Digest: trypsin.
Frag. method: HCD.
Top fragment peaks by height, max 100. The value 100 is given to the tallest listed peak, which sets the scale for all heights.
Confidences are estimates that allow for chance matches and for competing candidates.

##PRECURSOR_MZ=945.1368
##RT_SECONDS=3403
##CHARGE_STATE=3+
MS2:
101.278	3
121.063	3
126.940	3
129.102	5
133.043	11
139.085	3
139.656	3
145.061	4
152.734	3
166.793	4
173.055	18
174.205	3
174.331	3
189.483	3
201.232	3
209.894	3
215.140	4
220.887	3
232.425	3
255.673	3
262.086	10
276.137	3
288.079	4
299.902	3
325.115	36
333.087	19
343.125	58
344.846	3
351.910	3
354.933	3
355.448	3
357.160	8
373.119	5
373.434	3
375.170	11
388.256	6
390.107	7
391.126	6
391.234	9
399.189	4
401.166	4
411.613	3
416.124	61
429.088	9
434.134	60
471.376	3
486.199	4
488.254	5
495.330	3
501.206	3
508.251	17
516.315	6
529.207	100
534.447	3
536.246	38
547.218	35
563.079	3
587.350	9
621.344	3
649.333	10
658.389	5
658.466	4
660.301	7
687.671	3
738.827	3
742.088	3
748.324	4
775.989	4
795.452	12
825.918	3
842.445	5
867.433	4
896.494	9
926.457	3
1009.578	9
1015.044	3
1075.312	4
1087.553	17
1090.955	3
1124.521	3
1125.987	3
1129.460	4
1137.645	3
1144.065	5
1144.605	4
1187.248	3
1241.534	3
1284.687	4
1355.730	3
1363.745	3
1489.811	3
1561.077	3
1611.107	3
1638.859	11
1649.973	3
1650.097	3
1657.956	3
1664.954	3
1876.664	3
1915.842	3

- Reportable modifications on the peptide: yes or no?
  Yes, carbamylation on the N-terminus and carbamidomethylation on C2.

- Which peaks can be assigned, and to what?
  b4-H2O+ = 529.207, b3-H2O+ = 416.124, b3+ = 434.134, int. PETAH = 536.246, b4+ = 547.218, b2+ = 333.087, b1+ = 173.055, y20++ = 1087.553, y7+ = 795.452, C(cam) immonium = 133.043, int. C(+57.02)TL = 375.170, y15+ = 1638.859, int. C(+57.02)T = 262.086, y5+ = 587.350, y8+ = 896.494, y9+ = 1009.578, int. C(+57.02)TL-H2O = 357.160, b5+ = 660.301, y3+ = 388.256, y4+ = 516.315, y1-H2O+ = 129.102, int. C(+57.02)TLL = 488.254, y6+ = 658.389, int. TL = 215.140, int. PETA = 399.189, a1+ = 145.061, y12+ = 1355.730, y10+ = 1137.645

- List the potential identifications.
  (+43.01)-EC(+57.02)TLLPETAHPDAAFQLTHAAQQLK [confident]

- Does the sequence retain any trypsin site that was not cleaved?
  Zero missed sites.